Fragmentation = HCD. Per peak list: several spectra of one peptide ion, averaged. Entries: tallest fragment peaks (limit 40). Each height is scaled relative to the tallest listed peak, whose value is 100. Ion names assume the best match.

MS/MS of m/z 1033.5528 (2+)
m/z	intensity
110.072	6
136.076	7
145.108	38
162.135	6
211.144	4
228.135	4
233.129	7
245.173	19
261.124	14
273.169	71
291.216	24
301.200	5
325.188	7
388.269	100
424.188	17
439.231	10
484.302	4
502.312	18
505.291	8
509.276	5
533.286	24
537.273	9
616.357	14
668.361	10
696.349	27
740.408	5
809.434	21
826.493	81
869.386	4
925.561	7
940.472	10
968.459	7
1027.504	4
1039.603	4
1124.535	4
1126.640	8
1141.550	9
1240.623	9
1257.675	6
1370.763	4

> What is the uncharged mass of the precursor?
From (m/z − 1.00728) × 2 we get 2065.091 Da.

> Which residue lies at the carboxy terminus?
K, that is, lysine.

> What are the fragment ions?
y1 +K(itraq4) (291.216) | y2 +P (388.269) | y3 +N (502.312) | y4 +N (616.357) | y6 +PL (826.493) | y7 +V (925.561) | y8 +N (1039.603) | y9 +S (1126.640) | y10 +M (1257.675) | y11 +L (1370.763) | b1 +(itraq4)-Q (273.169) | b3 +PY (533.286) | b4 +Y (696.349) | b5 +L (809.434) | b6 +M (940.472) | b7 +S (1027.504) | b8 +N (1141.550) | b9 +V (1240.623) | y3-18 (484.302) | a1 (245.173) | a3 (505.291) | a4 (668.361) | int(PL) (211.144) | int(LN) (228.135) | int(PY-28) (233.129) | int(PY) (261.124) | int(PLN) (325.188) | int(PYY) (424.188) | int(PLNN) (439.231) | int(PYYL) (537.273) | imm(Y) (136.076) | tag ion (145.108)

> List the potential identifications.
(itraq4)-QPYYLMSNVPLNNPK(itraq4) 0.99

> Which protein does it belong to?
High molecular weight rhoptry protein 2 (RhopH2, C0H571), residues 1174 to 1188.

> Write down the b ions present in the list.
b1, b3, b4, b5, b6, b7, b8 and b9.

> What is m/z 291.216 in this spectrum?
The signal at m/z 291.216 is annotated y1: the last residue (K), charge 1+.